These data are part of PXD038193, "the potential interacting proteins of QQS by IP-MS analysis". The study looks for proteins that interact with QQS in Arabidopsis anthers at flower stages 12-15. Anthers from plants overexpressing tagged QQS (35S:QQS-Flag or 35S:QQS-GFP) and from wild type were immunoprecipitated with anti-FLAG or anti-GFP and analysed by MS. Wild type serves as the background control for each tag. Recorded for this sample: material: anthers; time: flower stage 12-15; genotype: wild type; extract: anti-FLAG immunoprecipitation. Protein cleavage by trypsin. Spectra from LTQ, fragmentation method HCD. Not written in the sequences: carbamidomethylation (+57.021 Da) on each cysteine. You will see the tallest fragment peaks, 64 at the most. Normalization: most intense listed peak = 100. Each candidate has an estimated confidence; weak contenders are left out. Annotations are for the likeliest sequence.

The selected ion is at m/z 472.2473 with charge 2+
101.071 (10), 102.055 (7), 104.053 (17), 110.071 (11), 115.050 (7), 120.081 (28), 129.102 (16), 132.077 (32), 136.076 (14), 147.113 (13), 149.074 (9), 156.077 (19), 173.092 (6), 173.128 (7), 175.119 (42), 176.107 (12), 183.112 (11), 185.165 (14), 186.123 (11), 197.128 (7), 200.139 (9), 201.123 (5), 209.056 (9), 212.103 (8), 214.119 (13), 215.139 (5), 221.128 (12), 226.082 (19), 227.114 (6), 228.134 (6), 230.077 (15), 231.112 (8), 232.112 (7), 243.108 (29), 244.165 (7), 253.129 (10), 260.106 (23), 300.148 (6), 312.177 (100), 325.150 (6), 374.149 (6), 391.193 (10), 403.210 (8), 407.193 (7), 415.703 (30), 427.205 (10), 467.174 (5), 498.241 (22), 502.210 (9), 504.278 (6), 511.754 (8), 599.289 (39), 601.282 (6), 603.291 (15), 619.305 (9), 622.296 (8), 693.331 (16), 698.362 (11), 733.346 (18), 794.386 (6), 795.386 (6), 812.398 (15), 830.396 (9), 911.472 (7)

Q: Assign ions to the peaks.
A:
| m/z | ion |
|---|---|
| 175.119 | y1 |
| 391.193 | y3 |
| 504.278 | y4 |
| 619.305 | y5 |
| 733.346 | y6 |
| 830.396 | y7 |
| 415.703 | y7^2+ |
| 407.193 | y7-NH3^2+ |
| 102.055 | immonium E |

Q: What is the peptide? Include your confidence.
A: LPNDISER
Confidence: 0.99
Likely co-fragmented peptide: NQMQVNVTADHR [z=3] - b2 243.108, y2 312.177, b3 374.149, y3 427.205, y4 498.241, b4 502.210, y5 599.289, y6 698.362, y7 812.398, y8 911.472